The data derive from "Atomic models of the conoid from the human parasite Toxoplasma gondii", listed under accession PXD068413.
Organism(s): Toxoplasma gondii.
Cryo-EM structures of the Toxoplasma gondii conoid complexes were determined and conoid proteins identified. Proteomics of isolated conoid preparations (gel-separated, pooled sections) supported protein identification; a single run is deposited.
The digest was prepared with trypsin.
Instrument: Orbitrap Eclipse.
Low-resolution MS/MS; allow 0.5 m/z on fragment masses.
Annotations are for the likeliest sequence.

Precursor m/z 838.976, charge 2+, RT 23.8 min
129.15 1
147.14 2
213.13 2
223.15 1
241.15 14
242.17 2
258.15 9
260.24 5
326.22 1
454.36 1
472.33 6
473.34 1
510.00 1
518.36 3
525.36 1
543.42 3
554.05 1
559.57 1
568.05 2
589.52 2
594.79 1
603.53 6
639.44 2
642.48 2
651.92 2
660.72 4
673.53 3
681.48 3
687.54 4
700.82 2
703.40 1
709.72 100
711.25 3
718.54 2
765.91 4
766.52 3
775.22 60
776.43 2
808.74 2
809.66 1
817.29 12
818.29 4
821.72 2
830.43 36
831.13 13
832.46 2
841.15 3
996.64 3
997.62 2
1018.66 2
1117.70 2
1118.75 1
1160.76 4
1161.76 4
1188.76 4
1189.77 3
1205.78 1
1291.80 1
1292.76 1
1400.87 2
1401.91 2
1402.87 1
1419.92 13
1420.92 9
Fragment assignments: y1 (147.14) | b2-NH3 (241.15) | b2 (258.15) | y2 (260.24) | y4 (472.33) | y4 isotope (473.34) | b10^2 (518.36) | y5 (543.42) | b12^2 (603.53) | y6 (642.48) | b6 (681.48) | b14^2 (709.72) | p-H2O^2 (830.43) | y10 (996.64) | y10 isotope (997.62) | b12-NH3 (1188.76) | b12-NH3 isotope (1189.77) | b12 (1205.78) | b14-NH3 (1400.87) | y14-H2O (1401.91) | y14 (1419.92) | y14 isotope (1420.92)
Candidate: TRPIGRPAGEVAPDLK, probability 0.99
Chemical formula: C73H125N23O22
Calculated mass: 1675.9370 Da
Matched intensity: 58%
Backbone bonds with an ion: 7 of 15
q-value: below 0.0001
Organism: Toxoplasma gondii
Residues the ladder does not order: T1-R2, P3-R6, P7-E10, P13-D14